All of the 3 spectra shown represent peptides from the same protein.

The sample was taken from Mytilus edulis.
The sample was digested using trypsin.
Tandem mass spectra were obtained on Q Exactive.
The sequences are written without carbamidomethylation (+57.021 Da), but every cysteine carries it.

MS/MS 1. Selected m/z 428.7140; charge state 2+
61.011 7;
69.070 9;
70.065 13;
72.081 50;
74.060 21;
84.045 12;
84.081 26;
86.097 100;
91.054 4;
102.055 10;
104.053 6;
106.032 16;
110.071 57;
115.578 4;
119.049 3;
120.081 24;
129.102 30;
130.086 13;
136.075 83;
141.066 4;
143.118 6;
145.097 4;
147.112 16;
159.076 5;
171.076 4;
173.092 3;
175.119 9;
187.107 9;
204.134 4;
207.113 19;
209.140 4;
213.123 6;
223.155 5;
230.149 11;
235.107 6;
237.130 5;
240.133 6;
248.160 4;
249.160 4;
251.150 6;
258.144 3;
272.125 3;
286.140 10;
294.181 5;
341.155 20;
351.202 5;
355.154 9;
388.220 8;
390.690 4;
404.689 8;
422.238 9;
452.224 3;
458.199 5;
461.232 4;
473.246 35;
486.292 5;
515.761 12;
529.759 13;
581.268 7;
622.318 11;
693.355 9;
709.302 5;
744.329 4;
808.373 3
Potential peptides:
* YAAEAGFK (confidence 99%)
Annotation:
ion	m/z
E-H2O immonium	84.045
K-NH3 immonium	84.081
E immonium	102.055
F immonium	120.081
y1-H2O	129.102
y1-NH3	130.086
Y immonium	136.075
y1	147.112
a2	207.113
b2	235.107
internal AAE	272.125
y2	294.181
y3	351.202
y4	422.238
y6	622.318
y7	693.355

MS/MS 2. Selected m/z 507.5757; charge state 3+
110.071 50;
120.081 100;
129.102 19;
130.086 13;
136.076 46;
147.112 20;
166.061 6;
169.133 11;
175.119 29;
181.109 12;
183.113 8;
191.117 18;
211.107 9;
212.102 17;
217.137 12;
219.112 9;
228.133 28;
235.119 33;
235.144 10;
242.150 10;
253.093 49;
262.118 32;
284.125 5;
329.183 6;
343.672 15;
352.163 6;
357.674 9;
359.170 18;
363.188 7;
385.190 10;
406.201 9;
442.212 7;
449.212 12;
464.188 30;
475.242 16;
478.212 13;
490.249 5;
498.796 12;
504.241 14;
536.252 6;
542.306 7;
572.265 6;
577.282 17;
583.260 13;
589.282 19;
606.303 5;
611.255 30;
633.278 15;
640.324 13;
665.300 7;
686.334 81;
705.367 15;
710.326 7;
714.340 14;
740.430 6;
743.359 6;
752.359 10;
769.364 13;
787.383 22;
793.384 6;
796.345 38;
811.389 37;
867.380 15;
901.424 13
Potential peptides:
* HDPNFVPHVDSEK (confidence 99%)
Annotation:
ion	m/z
H immonium	110.071
F immonium	120.081
y1-H2O	129.102
y1-NH3	130.086
y1	147.112
b2	253.093
internal HVD	352.163
y6++	357.674
internal PNF	359.170
y3	363.188
y7++	406.201
internal PHVD	449.212
b4	464.188
y4	478.212
y5	577.282
a5	583.260
b5	611.255
b6	710.326
y6	714.340
y7-H2O	793.384
y7	811.389

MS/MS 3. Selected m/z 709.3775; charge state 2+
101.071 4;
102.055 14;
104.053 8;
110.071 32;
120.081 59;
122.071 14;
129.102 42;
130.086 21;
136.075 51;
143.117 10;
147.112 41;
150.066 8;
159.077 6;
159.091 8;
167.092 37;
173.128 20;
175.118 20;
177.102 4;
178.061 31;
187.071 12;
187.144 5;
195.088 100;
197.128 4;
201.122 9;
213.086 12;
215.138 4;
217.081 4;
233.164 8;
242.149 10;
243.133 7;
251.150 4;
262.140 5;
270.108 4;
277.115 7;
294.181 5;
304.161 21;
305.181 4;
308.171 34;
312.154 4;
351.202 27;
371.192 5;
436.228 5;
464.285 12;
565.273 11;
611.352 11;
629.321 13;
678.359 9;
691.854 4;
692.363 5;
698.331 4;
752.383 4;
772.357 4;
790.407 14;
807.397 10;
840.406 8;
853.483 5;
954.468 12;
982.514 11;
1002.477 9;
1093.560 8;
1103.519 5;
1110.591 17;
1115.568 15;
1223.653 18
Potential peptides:
* GHLQELEFIGFK (confidence 99%)
Annotation:
ion	m/z
Q immonium	101.071
E immonium	102.055
H immonium	110.071
F immonium	120.081
y1-H2O	129.102
y1-NH3	130.086
y1	147.112
a2	167.092
b2	195.088
internal EL-CO	215.138
internal LQ	242.149
internal EL	243.133
internal HL	251.150
internal EF	277.115
y2	294.181
b3	308.171
y3	351.202
internal LQE	371.192
b4	436.228
y4	464.285
b5	565.273
y5	611.352
b6	678.359
b7	807.397
y7	853.483
b8	954.468
y8	982.514
y9-NH3	1093.560
y9	1110.591
y10	1223.653

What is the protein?
Uncharacterized protein (MEDL_47423, A0A8S3TU63).

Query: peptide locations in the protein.
YAAEAGFK (77-84), HDPNFVPHVDSEK (174-186), GHLQELEFIGFK (252-263).

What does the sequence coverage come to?
33 of its 459 residues (7%).